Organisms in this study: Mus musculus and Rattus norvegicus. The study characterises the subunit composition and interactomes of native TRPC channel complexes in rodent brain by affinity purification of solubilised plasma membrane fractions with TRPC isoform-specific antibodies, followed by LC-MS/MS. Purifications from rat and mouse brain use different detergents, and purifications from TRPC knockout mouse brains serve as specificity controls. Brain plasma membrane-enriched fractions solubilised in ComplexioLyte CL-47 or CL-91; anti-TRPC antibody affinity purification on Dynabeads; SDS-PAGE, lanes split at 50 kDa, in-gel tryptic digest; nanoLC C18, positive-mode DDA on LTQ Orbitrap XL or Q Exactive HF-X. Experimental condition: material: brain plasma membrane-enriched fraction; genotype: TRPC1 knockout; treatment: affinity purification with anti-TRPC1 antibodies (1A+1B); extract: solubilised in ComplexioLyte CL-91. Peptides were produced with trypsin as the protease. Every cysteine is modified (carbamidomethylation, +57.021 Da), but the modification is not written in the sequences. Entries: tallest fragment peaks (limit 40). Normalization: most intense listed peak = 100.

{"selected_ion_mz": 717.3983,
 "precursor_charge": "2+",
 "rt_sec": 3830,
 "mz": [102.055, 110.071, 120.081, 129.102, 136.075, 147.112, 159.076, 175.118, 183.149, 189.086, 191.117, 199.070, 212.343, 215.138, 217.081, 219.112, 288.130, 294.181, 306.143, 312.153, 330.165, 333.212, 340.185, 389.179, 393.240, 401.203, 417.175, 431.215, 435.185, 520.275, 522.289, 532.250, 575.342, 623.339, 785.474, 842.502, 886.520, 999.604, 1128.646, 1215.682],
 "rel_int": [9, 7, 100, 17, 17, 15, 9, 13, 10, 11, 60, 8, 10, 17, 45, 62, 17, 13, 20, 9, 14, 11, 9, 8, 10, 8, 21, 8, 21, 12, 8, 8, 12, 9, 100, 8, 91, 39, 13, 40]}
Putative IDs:
1. FASEITPIT[Formyl]ISVK, 80%
2. FASEITPITIS[Formyl]VK, 10%
3. something unlisted, 10%
From protein: Acetyl-CoA acetyltransferase, mitochondrial (Acat1, Q8QZT1)
Residues: 228-240
Organism: Mus musculus
Peak annotations (best match): y1+ +K (147.112); y3+ +SV (333.212); y5+ +T[Formyl]I (575.342); y7+ +PI (785.474); y7++ (393.240); y8+ +T (886.520); y9+ +I (999.604); y10+ +E (1128.646); y11+ +S (1215.682); b2+ +FA (219.112); b3+ +S (306.143); b4+ +E (435.185); y1-H2O+ (129.102); b3-H2O+ (288.130); b4-H2O+ (417.175); a2+ (191.117); AS internal (159.076); SE-CO internal (189.086); SE-H2O internal (199.070); IT internal (215.138); SE internal (217.081); SEI-H2O internal (312.153); SEI internal (330.165); PIT[Formyl] internal (340.185); ASEI internal (401.203); SEIT internal (431.215); imm(E) (102.055); imm(F) (120.081)